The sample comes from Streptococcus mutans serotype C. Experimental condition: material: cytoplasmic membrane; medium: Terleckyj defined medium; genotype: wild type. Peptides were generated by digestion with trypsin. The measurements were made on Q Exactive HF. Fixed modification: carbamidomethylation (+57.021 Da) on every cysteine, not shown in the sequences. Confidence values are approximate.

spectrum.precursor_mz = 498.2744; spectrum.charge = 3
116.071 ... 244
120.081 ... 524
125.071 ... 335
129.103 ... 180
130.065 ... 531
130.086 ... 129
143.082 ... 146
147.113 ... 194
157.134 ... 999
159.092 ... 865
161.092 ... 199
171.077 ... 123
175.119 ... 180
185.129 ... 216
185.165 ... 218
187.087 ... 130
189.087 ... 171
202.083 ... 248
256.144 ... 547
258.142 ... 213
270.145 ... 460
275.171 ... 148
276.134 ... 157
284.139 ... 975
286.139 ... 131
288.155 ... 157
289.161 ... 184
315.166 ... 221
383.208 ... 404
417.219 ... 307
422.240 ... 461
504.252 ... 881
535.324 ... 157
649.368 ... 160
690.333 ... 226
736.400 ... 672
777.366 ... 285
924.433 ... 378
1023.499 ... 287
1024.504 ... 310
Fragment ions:
mz,ion
147.113,y_1
275.171,y_2
422.240,y_3
535.324,y_4
649.368,y_5
736.400,y_6
189.087,b_2
288.155,b_3
129.103,y_1-18
130.086,y_1-17
258.142,y_2-17
171.077,b_2-18
270.145,b_3-18
161.092,a_2
286.139,internal IGD
315.166,internal LSN
120.081,immonium F
Likeliest peptide: STVIGDALSNIFQK - 90%
Calculated mass: 1491.7933 Da; Bonds covered: 8 of 13; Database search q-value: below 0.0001; From protein: Arginine--tRNA ligase (argS, Q8DRW2); Protein positions: 134-147; Measured neutral mass: 1491.801 Da; Order not fixed by the main ion series: S1-T2, I4-L8
Probably co-isolated: AIPWVFSWSQNR, charge 3, m/z 497.59; its peaks: y_1 175.119, b_2 185.129, y_2 289.161, y_3 417.219, y_4 504.252, y_5 690.333, y_6 777.366, y_7 924.433, y_8 1023.499